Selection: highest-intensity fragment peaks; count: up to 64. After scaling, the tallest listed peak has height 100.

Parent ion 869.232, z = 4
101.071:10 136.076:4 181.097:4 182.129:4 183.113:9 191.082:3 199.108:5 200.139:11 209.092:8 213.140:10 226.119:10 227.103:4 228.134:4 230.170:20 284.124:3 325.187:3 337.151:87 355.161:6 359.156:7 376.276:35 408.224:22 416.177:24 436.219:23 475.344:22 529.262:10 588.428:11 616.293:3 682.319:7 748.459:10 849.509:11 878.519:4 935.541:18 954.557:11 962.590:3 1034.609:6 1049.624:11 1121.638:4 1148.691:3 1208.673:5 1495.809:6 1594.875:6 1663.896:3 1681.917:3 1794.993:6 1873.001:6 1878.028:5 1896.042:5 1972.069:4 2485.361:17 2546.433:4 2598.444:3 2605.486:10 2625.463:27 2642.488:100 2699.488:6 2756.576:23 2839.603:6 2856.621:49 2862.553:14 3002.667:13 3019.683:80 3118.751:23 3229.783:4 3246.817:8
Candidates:
1. EPQVYTLPPSRDELTK(+229.16)NQVSLTC(+57.02)LVK(+229.16)	0.90
Modified residues: a TMT 6/10/11-plex tag on K16, carbamidomethylation on C23 and a TMT 6/10/11-plex tag on K26
Chemical formula: C148[13C]8H259N37[15N]2O47S
Calculated mass: 3472.9005 Da
Share of listed intensity explained: 41%
Cleavages seen: 12 of 25
Precursor neutral mass: 3472.899 Da
Order not fixed by the main ion series: E1-P2, V4-T6, L7-P8, P9-Q18
Annotated peaks: b3-18 (337.151), y1 (376.276), y19-18 (2625.463), y20 (2756.576), b4-18 (436.219), y2 (475.344), cleaved tag (230.170), y22-18 (3002.667), y5 (849.509), y7 (1049.624), y3 (588.428), imm Q (101.071), y4 (748.459), b2-18 (209.092), internal-PPSRDE (682.319), y21-18 (2839.603), b3 (355.161), a2 (199.108), y24-18 (3229.783), y18 (2546.433), imm Y (136.076), b2 (227.103), y8 (1148.691), y6 (962.590), internal-PQV (325.187)

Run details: Sample organism: Homo sapiens. The sample: material: esophageal biopsy; multiplexed: Barrett's esophagus, paired adjacent normal and non-Barrett's control biopsies. Proteins were cut into peptides with trypsin. Data acquired on Q Exactive HF-X. Fragments with a clear isotope pattern were recalculated as singly charged ions.